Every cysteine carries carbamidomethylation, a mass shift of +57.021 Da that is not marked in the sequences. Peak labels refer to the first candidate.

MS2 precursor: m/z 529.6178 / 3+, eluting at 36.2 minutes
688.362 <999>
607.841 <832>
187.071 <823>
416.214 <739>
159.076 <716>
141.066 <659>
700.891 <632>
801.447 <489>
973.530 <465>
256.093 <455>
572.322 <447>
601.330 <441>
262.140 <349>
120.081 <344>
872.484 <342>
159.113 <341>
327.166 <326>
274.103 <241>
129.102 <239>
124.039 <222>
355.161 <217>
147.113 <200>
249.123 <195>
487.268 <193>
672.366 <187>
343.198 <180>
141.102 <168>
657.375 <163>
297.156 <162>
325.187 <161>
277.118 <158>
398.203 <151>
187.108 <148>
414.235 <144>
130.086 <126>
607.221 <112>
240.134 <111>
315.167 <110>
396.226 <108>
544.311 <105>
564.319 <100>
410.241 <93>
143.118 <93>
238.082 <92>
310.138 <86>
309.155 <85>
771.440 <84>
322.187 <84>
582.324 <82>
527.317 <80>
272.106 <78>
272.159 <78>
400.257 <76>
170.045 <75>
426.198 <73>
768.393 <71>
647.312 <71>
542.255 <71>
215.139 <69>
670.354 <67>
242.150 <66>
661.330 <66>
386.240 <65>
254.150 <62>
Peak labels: {"147.113": "y1", "262.140": "y2", "416.214": "y4", "544.311": "y5", "601.330": "y6", "688.362": "y7", "801.447": "y8", "872.484": "y9", "973.530": "y10", "487.268": "y10++", "572.322": "y12++", "607.841": "y13++", "657.375": "y14++", "700.891": "y15++", "187.071": "b2", "274.103": "b3", "129.102": "y1-H2O", "130.086": "y1-NH3", "398.203": "y4-H2O", "670.354": "y7-H2O", "256.093": "b3-H2O", "355.161": "b4-H2O", "426.198": "b5-H2O", "768.393": "b9-H2O", "159.076": "a2", "159.113": "int. SV-CO", "187.108": "int. SV", "215.139": "int. IT", "242.150": "int. AGI", "254.150": "int. GIT-H2O", "272.159": "int. GIT", "315.167": "int. SVAG", "343.198": "int. AGIT", "386.240": "int. ISGK"}
Leading candidate: GESVAGITAISGKPGDK
Chance of being right: 0.99
Formula: C67H115N19O25 | Monoisotopic mass: 1585.8312 Da | Precursor error: +0.3 ppm | Explained intensity: 71% | Bonds covered: 13 of 16 | Measured neutral mass: 1585.832 Da | Order taken from the database: G1-E2, G6-I7, P14-G15

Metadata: The specimen is from Homo sapiens. How were the ions fragmented? By HCD.